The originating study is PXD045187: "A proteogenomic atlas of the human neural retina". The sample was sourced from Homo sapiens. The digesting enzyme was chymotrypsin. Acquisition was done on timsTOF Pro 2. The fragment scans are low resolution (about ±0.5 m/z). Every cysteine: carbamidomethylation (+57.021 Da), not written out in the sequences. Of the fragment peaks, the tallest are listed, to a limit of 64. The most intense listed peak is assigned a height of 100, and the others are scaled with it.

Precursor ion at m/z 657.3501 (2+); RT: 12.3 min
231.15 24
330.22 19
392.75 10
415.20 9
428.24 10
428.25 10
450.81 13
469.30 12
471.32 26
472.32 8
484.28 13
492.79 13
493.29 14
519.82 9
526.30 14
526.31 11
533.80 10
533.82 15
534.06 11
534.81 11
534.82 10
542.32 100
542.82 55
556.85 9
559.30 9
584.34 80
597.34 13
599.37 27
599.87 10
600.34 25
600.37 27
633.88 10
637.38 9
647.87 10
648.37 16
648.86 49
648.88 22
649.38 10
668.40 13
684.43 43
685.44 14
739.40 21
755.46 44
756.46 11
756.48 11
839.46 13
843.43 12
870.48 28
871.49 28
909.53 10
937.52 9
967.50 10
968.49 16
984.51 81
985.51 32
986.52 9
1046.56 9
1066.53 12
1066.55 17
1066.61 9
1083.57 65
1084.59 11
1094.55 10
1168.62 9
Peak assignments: 471.32 (y4); 684.43 (y6); 755.46 (y7); 870.48 (y8); 984.51 (y9); 492.79 (y9 2+); 1083.57 (y10); 231.15 (b2); 330.22 (b3); 559.30 (b5); 843.43 (b8); 584.34 (b11 2+); 967.50 (y9-NH3); 1066.55 (y10-NH3); 542.32 (y10 2+ or b5-NH3); 648.37 (precursor-H2O 2+); 472.32 (y4 13C); 685.44 (y6 13C); 756.46 (y7 13C); 985.51 (y9 13C); 1084.59 (y10 13C)
Peptide matches:
- MVVNDAGRPKVQ, probability 0.99
Modified residues: none | Elemental formula: C55H96N18O17S | Calculated mass: 1312.6922 Da | Matched intensity: 51% | Source protein: Heat shock cognate 71 kDa protein (HSPA8, P11142) | Neutral mass: 1312.686 Da | Residues whose order the peaks leave open: M1-V2, G7-R8, P9-V11